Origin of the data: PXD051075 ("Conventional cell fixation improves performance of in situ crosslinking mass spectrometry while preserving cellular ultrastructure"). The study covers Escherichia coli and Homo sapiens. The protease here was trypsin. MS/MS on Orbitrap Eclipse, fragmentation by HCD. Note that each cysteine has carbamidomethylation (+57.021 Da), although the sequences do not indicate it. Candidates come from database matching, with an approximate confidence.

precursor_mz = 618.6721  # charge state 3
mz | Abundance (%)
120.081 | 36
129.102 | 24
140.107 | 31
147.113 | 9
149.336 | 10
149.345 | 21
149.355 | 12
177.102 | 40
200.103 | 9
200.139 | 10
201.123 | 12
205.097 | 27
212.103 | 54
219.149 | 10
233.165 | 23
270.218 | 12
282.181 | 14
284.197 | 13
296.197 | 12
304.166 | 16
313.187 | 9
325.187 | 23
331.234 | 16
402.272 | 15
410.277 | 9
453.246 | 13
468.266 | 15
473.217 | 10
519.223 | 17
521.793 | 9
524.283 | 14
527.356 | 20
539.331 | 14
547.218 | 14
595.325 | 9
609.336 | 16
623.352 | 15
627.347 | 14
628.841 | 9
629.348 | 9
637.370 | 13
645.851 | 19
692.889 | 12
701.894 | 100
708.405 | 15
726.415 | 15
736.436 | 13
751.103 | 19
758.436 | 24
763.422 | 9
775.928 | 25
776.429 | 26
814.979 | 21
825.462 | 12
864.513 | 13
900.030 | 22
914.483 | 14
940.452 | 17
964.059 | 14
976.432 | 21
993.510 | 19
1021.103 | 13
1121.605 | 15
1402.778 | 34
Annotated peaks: a2 (177.102) | imm. F (120.081) | b2 (205.097) | y12^2+ iso1 (776.429) | y12^2+ (775.928) | y1-18 (129.102) | y4 (527.356) | y10^2+ (645.851) | y2 (331.234) | b3 (304.166) | y7 (914.483) | y13^2+ (825.462) | y9^2+ (595.325) | y1 (147.113) | y8^2+ (521.793)
ID: GFVFITFKEEEPVK[+56.0262]K
Estimated confidence: fairly confident, 90%
Mods: propionylation on K14; Formula: C90H136N18O24; Explained intensity: 26%; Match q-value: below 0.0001; Protein: Heterogeneous nuclear ribonucleoprotein A/B (HNRNPAB, Q99729); Observed mass: 1852.994 Da; Residues whose order the peaks leave open: G1-F2, F4-I5, P12-V13